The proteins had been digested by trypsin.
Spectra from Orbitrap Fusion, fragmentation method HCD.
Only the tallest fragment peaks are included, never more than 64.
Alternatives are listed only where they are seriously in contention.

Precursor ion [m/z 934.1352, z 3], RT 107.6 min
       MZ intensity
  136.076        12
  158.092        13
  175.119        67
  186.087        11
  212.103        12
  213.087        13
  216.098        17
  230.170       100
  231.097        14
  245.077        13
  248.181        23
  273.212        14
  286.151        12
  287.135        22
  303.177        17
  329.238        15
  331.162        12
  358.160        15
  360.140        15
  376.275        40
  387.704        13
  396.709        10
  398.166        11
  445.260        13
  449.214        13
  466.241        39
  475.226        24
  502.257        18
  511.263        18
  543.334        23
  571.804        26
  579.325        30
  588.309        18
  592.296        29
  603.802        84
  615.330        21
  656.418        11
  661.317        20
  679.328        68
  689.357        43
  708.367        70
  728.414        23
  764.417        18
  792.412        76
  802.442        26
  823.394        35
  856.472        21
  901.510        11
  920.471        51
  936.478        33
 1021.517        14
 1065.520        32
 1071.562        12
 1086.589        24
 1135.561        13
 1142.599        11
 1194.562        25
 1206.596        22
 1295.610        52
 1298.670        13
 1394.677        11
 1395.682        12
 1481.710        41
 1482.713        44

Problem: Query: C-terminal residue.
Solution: R (arginine).

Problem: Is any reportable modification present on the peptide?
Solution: Reportable modification: yes; a TMT 6/10/11-plex tag on the N-terminus and oxidation on M3.

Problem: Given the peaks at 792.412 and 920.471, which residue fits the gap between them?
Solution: Between the peaks lies a gap of 128.059, matching glutamine (Q), for which the residue mass is 128.059.

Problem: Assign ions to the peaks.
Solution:
136.076 → imm(Y)
158.092 → y1-NH3
175.119 → y1
186.087 → int NA
213.087 → int TE-H2O
216.098 → int TN
230.170 → whole tag
231.097 → int TE
245.077 → int DE
286.151 → y2-NH3
287.135 → int TNA
303.177 → y2
358.160 → int EID
360.140 → int TEE
445.260 → b2
449.214 → y3-NH3
466.241 → y3
579.325 → y4
592.296 → b3
615.330 → b4-CH4SO
661.317 → b4-H2O
679.328 → b4
708.367 → y5
728.414 → b5-CH4SO
764.417 → a5
792.412 → b5
823.394 → y6
856.472 → b6-CH4SO
920.471 → b6
936.478 → y7
1021.517 → b7
1065.520 → y8
1071.562 → b8-CH4SO
1135.561 → b8
1142.599 → b9-CH4SO
1194.562 → y9
1206.596 → b9
1295.610 → y10
1394.677 → y11
1395.682 → y11 isotope
1481.710 → y12
1482.713 → y12 isotope

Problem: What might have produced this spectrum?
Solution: [+229.1629]-NTM[+15.9949]SLQTNAISVTEEIDEIYQR (0.99)